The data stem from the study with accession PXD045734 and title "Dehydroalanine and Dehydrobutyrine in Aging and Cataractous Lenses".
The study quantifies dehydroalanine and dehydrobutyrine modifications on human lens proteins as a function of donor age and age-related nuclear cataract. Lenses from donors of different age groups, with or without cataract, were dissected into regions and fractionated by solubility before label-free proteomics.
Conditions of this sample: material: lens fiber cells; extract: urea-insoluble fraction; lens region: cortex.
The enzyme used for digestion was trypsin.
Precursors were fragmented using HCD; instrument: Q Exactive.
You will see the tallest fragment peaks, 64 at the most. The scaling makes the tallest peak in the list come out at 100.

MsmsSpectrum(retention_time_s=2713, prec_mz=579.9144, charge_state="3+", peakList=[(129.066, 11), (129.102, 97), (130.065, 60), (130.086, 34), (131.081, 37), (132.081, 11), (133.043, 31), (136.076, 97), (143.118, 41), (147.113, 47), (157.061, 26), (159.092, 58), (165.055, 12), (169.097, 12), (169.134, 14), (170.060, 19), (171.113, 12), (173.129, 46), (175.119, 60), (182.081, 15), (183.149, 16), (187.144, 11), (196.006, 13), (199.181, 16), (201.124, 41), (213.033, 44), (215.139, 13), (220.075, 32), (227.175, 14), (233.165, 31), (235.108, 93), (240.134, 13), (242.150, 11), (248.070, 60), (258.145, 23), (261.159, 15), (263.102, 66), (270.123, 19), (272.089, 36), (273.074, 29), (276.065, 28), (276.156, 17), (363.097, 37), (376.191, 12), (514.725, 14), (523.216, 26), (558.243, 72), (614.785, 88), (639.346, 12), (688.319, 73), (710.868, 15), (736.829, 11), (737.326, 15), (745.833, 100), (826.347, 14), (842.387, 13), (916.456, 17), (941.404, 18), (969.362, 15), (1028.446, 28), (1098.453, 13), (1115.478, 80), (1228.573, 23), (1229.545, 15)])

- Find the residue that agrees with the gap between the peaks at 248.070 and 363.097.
  Taking the difference yields 115.027, in agreement with aspartate (D), residue mass 115.027.

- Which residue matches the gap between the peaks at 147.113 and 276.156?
  The spacing comes out at 129.043. That corresponds to glutamine (Q) with deamidation, residue mass 129.043.

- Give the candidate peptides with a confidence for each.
  1) SC[+57.0215]DFLSSFRDSC[+57.0215]Q[+0.9840]K - 0.99

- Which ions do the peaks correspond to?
  y1-18: 129.102
y1-17: 130.086
imm(C(cam)): 133.043
y1: 147.113
a2: 220.075
b2: 248.070
y2-18: 258.145
y2: 276.156
b3: 363.097
y8^2: 514.725
y4: 523.216
y9^2: 558.243
y10^2: 614.785
y11^2: 688.319
y12-18^2: 736.829
y12-17^2: 737.326
y12^2: 745.833
y8: 1028.446
y9-17: 1098.453
y9: 1115.478
y10: 1228.573

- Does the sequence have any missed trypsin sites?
  1, after R9.